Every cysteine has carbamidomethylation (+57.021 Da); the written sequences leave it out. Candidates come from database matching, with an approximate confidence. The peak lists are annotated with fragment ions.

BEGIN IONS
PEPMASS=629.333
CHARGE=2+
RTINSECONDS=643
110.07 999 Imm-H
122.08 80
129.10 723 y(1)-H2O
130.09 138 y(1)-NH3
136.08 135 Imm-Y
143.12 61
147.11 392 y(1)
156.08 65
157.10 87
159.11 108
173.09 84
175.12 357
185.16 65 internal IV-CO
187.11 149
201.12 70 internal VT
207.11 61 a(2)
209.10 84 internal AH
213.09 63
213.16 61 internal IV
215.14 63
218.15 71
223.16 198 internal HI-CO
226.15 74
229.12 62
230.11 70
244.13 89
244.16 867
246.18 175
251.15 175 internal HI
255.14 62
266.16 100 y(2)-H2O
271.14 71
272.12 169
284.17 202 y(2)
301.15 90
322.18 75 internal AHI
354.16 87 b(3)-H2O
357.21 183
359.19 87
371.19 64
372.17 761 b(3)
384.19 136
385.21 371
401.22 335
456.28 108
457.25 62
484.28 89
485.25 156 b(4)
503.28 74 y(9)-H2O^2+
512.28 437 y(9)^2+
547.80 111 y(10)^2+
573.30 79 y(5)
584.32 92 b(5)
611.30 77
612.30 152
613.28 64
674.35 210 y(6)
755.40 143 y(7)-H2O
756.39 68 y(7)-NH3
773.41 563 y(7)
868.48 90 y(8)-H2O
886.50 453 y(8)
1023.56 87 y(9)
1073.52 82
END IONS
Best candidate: YAHIVTSTTHK - very strong
Mods: none
Calculated monoisotopic mass: 1256.6513 Da
Precursor neutral mass: 1256.651 Da
Order not fixed by the main ion series: S7-T9

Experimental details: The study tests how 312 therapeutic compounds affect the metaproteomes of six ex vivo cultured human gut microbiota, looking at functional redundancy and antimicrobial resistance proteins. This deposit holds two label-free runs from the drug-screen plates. Conditions of this sample: organism: human gut metagenome; material: feces (ex vivo cultured gut microbiota). Peptides were produced with trypsin as the protease. Instrument = Orbitrap Exploris 480; fragmentation = HCD.